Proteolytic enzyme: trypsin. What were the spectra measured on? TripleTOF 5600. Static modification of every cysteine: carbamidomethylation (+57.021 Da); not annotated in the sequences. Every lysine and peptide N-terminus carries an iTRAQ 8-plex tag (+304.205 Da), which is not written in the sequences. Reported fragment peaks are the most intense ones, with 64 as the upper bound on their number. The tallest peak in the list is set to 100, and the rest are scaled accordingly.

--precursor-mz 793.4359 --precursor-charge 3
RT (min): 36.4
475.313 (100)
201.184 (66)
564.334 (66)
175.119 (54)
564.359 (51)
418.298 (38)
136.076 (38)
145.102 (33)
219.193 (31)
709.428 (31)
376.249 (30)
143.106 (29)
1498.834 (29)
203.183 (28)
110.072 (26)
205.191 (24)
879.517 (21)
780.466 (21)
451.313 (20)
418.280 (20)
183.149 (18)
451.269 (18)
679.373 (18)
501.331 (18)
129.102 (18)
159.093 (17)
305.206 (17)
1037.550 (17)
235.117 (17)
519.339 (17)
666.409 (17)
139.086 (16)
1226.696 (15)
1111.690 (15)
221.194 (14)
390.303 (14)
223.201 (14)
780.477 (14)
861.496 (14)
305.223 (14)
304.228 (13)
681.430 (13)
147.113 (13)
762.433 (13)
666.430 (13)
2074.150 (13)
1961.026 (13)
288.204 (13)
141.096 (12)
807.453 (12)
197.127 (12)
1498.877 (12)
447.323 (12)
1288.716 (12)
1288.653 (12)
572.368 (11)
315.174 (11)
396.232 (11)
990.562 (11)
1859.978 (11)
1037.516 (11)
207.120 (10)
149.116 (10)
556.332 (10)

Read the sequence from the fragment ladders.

Precursor m/z = 793.4359, charge = 3+, neutral mass = 2377.286 Da.

Series: y; read from: C-terminus; start: water plus a proton (19.018):
y1 175.119: +156.101 = R
y2 288.204: +113.085 = L/I
y3 451.269: +163.065 = Y
y4 564.359: +113.090 = L/I
y5 679.373: +115.014 = D
y6 1111.690: +432.317 = K(+304.21)
y(n) 1859.978: +748.288 = a gap, left open
y(n) 1961.026: +101.048 = T
Mass difference, last y ion to MH+: 417.27 = L/I with the terminal +304.21

b ladder, starting at 1.007 for a proton, read from the N-terminus:
b1 418.298: +417.291 = L/I with the terminal +304.21
b2 519.339: +101.041 = T
b3 666.409: +147.070 = F

Between the cleavages of b 666.409 and y 1111.690, by the precursor mass: 601.20 = a gap, left open

Combined: LTF[601.20 Da]KDLYLR. These steps give only the mass of each gap. L stands for leucine or isoleucine, which have the same mass.

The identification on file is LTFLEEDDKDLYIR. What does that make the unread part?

- LEEDD: calculated 601.223, observed 601.20
Whole peptide: calculated 2377.299 Da, measured 2377.286.

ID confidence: confident, 99%
Labelled peaks:
175.119: y1
288.204: y2
451.269: y3
564.359: y4
679.373: y5
1111.690: y6
556.332: y6++
1226.696: y7
1859.978: y12
1961.026: y13
418.298: b1
519.339: b2
666.409: b3
501.331: b2-H2O
1037.550: b12-NH3++
390.303: a1
136.076: imm(Y)